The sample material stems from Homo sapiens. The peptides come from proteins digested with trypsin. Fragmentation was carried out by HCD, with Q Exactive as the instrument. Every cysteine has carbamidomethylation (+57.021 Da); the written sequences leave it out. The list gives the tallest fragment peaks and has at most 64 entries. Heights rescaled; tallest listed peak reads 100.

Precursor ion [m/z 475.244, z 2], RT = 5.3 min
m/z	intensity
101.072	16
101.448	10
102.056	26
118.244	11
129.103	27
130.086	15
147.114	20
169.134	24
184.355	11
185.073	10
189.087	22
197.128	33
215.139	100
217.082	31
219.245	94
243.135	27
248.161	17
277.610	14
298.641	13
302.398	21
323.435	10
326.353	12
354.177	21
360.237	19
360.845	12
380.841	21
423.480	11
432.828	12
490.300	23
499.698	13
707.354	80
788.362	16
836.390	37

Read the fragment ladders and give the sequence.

The precursor ion at m/z 475.244 carries charge 2+, so its neutral mass is 948.473 Da.

y ladder (C-terminus first), start = water + proton (19.018):
y1 147.114: +128.096 = K
y2 248.161: +101.047 = T
y 490.300: +242.139 = a gap, perhaps E + L/I, or K + N
y 707.354: +217.054 = a gap, perhaps C(+57.02) + G
y 836.390: +129.036 = E
End of the y ladder to MH+: 113.09 = L/I

These singly charged ions give only part of the sequence: LE[gap 217.054][gap 242.139]TK. Each L may be isoleucine.

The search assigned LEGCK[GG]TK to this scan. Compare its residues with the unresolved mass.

GC[Carbamidomethyl] accounts for the 217.054 gap (calc. 217.052).
K[GG] accounts for the 242.139 gap (calc. 242.138).
The whole peptide comes to 948.470 Da, against 948.473 measured.

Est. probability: 0.99
Marked peaks: [(215.139, "a2+"), (707.354, "y5+"), (836.390, "y6+"), (243.135, "b2+"), (129.103, "y1-H2O+"), (102.056, "imm. E"), (490.300, "y3+"), (354.177, "y5++"), (147.114, "y1+"), (248.161, "y2+"), (130.086, "y1-NH3+")]